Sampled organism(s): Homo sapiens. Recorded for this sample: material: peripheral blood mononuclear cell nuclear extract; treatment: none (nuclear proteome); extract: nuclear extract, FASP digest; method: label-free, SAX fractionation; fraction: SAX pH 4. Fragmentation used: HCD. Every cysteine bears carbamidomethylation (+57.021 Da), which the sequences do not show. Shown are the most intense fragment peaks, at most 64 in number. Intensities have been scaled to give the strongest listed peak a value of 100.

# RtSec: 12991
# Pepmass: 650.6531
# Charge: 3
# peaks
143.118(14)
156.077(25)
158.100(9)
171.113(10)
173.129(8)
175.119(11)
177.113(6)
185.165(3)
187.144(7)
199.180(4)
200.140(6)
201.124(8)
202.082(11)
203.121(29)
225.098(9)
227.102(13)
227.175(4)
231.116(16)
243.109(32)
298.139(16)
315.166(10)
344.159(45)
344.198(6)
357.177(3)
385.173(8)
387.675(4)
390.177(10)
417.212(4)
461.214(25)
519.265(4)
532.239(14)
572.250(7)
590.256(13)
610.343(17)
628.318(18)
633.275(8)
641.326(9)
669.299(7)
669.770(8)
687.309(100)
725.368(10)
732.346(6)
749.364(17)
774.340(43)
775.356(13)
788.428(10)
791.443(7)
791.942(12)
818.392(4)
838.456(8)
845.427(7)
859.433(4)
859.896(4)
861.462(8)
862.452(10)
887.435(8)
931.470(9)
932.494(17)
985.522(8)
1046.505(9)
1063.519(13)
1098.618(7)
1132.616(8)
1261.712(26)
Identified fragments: 687.309 = y6, 344.159 = y6 2+, 774.340 = y7, 243.109 = y2, 203.121 = int MV-CO, 156.077 = y1, 461.214 = y4, 749.364 = b7, 298.139 = int PEA, 231.116 = int MV, 532.239 = int PEAFS, 143.118 = a2, 590.256 = y5, 227.102 = int PE, 1063.519 = b10, 202.082 = int SN, 390.177 = y3, 315.166 = int LSN, 171.113 = b2, 862.452 = b8, 931.470 = b9-H2O, 225.098 = y2-H2O, 1046.505 = b10-NH3, 385.173 = int SPEA, 173.129 = int LS-CO, 201.124 = int LS, 633.275 = b6-NH3, 887.435 = y8, 572.250 = y5-H2O, 669.299 = y6-H2O, 845.427 = b8-NH3, 732.346 = b7-NH3, 344.198 = int MVL, 387.675 = y7 2+
Assignment: LGFSNMVLSNLSPEAFSH
Certainty: 99%
Modifications: none
Formula: C87H132N22O27S
Matched intensity: 69%
Protein's organism: Homo sapiens
Neutral mass: 1948.937 Da
Residues whose order the peaks leave open: L1-G2, F3-V7, S9-N10